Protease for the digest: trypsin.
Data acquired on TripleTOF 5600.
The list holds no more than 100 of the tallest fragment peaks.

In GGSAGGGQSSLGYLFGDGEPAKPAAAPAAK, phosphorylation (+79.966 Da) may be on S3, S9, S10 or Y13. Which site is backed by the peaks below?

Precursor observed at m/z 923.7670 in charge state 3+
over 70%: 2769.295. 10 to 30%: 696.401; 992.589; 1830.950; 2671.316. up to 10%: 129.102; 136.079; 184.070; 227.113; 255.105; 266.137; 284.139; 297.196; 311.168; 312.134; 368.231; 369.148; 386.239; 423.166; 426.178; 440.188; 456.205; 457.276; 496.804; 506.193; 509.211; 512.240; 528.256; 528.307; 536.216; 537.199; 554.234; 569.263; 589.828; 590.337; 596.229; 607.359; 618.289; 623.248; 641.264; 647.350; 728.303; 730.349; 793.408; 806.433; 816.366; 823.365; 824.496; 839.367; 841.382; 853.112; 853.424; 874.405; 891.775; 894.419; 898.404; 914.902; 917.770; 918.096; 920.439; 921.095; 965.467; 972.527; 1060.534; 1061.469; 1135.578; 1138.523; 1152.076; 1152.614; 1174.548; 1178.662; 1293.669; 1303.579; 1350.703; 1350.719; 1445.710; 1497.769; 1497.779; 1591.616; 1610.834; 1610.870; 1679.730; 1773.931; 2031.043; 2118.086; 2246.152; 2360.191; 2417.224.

The modification is on S3: GGS[Phospho]AGGGQSSLGYLFGDGEPAKPAAAPAAK. y22 at 2118.086, y25 at 2360.191 and y26 at 2417.224 will fit S3 but will not fit S9. The ions y22 at 2118.086, y25 at 2360.191 and y26 at 2417.224 fit S3 and not S10. Checked against y19 at 1830.950, y22 at 2118.086 and y26 at 2417.224: S3 fits, no fit for Y13.

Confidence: very high
Matched peaks: 386.239 = y4, 457.276 = y5, 528.307 = y6, 696.401 = y8, 824.496 = y9, 992.589 = y11, 496.804 = y11²⁺, 1178.662 = y13, 589.828 = y13²⁺, 1293.669 = y14, 647.350 = y14²⁺, 1350.703 = y15, 1497.769 = y16, 1610.870 = y17, 1773.931 = y18, 1830.950 = y19, 972.527 = y20²⁺, 2031.043 = y21, 2118.086 = y22, 2246.152 = y23, 1152.076 = y24²⁺, 2360.191 = y25, 2417.224 = y26, 1591.616 = b17, 129.102 = y1-H2O, 368.231 = y4-H2O, 184.070 = b3-H3PO4, 255.105 = b4-H3PO4, 312.134 = b5-H3PO4, 369.148 = b6-H3PO4, 426.178 = b7-H3PO4, 554.234 = b8-H3PO4, 641.264 = b9-H3PO4, 728.303 = b10-H3PO4, 841.382 = b11-H3PO4, 898.404 = b12-H3PO4, 1061.469 = b13-H3PO4, 1174.548 = b14-H3PO4, 1679.730 = b19-H3PO4, 1303.579 = b29-NH3²⁺, 917.770 = parent-H2O³⁺, 918.096 = parent-NH3³⁺, 2769.295 = parent